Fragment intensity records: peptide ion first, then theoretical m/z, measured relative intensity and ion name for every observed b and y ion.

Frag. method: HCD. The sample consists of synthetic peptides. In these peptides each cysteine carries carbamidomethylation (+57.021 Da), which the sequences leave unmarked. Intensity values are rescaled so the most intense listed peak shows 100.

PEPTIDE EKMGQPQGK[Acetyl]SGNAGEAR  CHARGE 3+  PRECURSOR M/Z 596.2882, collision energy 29
607.300  100 "y12 2+"; 761.354  76 "y8"; 674.322  38 "y7"; 988.481  35 "y10"
432.220  31 "y4"; 503.257  24 "y5"; 574.265  21 "b5"; 617.300  20 "y6"
246.156  17 "y2"; 258.145  8 "b2"; 856.398  7 "b8"; 389.185  6 "b3"
799.377  6 "b7"; 175.119  3 "y1"; 375.199  3 "y3"; 558.773  3 "y11 2+"
931.459  3 "y9"; 1026.504  3 "b9"; 1213.592  3 "y12"; 309.154  2 "y6 2+"
513.755  2 "b9 2+"

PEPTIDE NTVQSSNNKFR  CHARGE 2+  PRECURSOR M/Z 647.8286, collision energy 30
980.491  100 "y8"; 852.432  78 "y7"; 216.098  47 "b2"; 540.283  46 "y9 2+"
1079.559  31 "y9"; 765.400  24 "y6"; 315.166  21 "b3"; 590.807  19 "y10 2+"
490.749  15 "y8 2+"; 175.119  12 "y1"; 322.187  8 "y2"; 678.368  8 "y5"
564.325  5 "y4"; 426.720  3 "y7 2+"; 530.257  3 "b5"; 450.282  2 "y3"

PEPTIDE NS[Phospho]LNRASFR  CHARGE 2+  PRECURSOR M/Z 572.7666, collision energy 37
175.119  100 "y1"; 480.257  78 "y4"; 409.219  32 "y3"; 432.246  32 "y7 2+"
322.187  17 "y2"; 375.704  16 "y6 2+"; 318.682  7 "y5 2+"; 750.401  3 "y6"

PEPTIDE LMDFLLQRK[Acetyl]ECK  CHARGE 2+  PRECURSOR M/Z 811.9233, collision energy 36
360.159  100 "b3"; 1003.535  99 "y7"; 307.143  59 "y2"; 1378.715  55 "y10"
890.451  50 "y6"; 1116.619  45 "y8"; 762.393  37 "y5"; 245.132  35 "b2"
632.348  34 "y9 2+"; 1263.688  30 "y9"; 507.227  21 "b4"; 689.861  21 "y10 2+"
147.113  16 "y1"; 606.292  16 "y4"; 1316.703  15 "b10"; 558.813  14 "y8 2+"
755.381  13 "y11 2+"; 502.271  10 "y7 2+"; 1017.555  10 "b8"; 620.311  9 "b5"
436.186  5 "y3"; 1509.755  4 "y11"

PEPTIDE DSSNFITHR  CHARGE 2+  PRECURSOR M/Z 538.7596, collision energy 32
413.226  100 "y3"; 526.310  91 "y4"; 673.378  61 "y5"; 787.421  36 "y6"
175.119  32 "y1"; 874.453  28 "y7"; 203.066  27 "b2"; 312.178  26 "y2"
437.730  23 "y7 2+"; 551.210  20 "b5"; 481.246  17 "y8 2+"; 394.214  11 "y6 2+"
404.141  11 "b4"; 337.193  8 "y5 2+"; 290.098  4 "b3"

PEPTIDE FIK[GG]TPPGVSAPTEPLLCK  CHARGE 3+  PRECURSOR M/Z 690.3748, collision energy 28
957.507  100 "y8"; 479.257  63 "y8 2+"; 630.364  31 "y5"; 1115.577  16 "y10"
855.472  14 "b7"; 860.455  13 "y7"; 1112.610  12 "b10"; 733.390  11 "y14 2+"
307.143  10 "y2"; 759.407  10 "y6"; 954.541  10 "b8"; 420.228  9 "y3"
521.290  9 "b9 2+"; 261.160  8 "b2"; 604.345  8 "b4"; 1028.544  8 "y9"
503.298  6 "b3"; 1041.573  6 "b9"; 477.774  5 "b8 2+"; 147.113  4 "y1"
351.203  4 "b5 2+"; 399.729  3 "b6 2+"; 514.776  3 "y9 2+"; 556.809  3 "b10 2+"
605.335  3 "b11 2+"; 428.240  2 "b7 2+"

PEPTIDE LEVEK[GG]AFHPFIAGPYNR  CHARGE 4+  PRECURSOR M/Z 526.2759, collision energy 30
275.143  100 "y4 2+"; 606.299  76 "y5"; 452.225  73 "y3"; 243.134  71 "b2"
549.278  71 "y4"; 677.337  36 "y6"; 303.653  30 "y5 2+"; 656.838  30 "b10 2+"
289.162  20 "y2"; 713.383  19 "b5"; 342.202  13 "b3"; 816.426  11 "y13 2+"
790.421  10 "y7"; 175.119  9 "y1"; 471.245  9 "b4"; 1034.542  8 "y9"
1068.547  8 "b8"; 517.775  7 "y9 2+"; 534.777  7 "b8 2+"; 695.357  7 "y12 2+"
777.409  7 "b13 2+"; 339.172  4 "y6 2+"; 586.304  4 "y10 2+"; 620.657  4 "y15 3+"
784.420  4 "b6"; 880.947  4 "y14 2+"; 931.488  3 "b7"

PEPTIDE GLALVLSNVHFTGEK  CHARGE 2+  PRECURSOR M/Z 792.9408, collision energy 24
1131.579  100 "y10"; 1018.495  73 "y9"; 454.302  53 "b5"; 242.150  47 "b3"
355.234  47 "b4"; 1230.648  40 "y11"; 672.370  33 "y12 2+"; 707.888  33 "y13 2+"
718.352  27 "y6"; 567.386  20 "b6"; 581.293  20 "y5"; 615.828  20 "y11 2+"
931.463  20 "y8"; 333.177  13 "y3"; 434.225  13 "y4"; 817.420  13 "y7"
1004.589  13 "b10"; 171.113  7 "b2"; 566.293  7 "y10 2+"; 867.530  7 "b9"
1151.657  7 "b11"; 1252.705  7 "b12"

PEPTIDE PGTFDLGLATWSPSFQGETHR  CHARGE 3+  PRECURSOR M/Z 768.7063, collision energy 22
529.754  100 "y9 2+"; 1058.501  89 "y9"; 837.405  56 "y15 2+"; 752.352  33 "y13 2+"
518.225  22 "b5"; 573.270  22 "y10 2+"; 599.290  22 "y5"; 716.834  22 "y12 2+"
727.348  22 "y6"; 801.414  22 "b8"; 872.451  22 "b9"; 893.947  22 "y16 2+"
951.461  22 "y17 2+"; 973.499  22 "b10"; 1075.519  22 "y19 2+"; 1104.029  22 "y20 2+"
1145.533  22 "y10"; 1246.610  22 "b12"; 666.310  11 "y11 2+"; 961.449  11 "y8"
1159.578  11 "b11"

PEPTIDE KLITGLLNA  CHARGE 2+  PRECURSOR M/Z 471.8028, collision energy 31
626.424  100 "b6"; 739.508  39 "b7"; 204.098  30 "y2"; 513.340  25 "b5"
355.270  16 "b3"; 456.318  6 "b4"; 853.551  5 "b8"; 242.186  4 "b2"
317.182  4 "y3"

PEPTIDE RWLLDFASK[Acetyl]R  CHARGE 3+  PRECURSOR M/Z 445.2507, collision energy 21
432.257  100 "y3"; 684.383  93 "b5"; 503.294  77 "y4"; 456.272  42 "b3"
831.451  38 "b6"; 569.356  25 "b4"; 650.362  23 "y5"; 325.685  22 "y5 2+"
765.389  20 "y6"; 252.150  15 "y4 2+"; 216.632  7 "y3 2+"; 345.224  7 "y2"
383.198  5 "y6 2+"; 416.229  5 "b6 2+"; 175.119  4 "y1"; 285.182  4 "b4 2+"
451.748  4 "b7 2+"; 902.488  4 "b7"; 342.695  3 "b5 2+"; 343.188  3 "b2"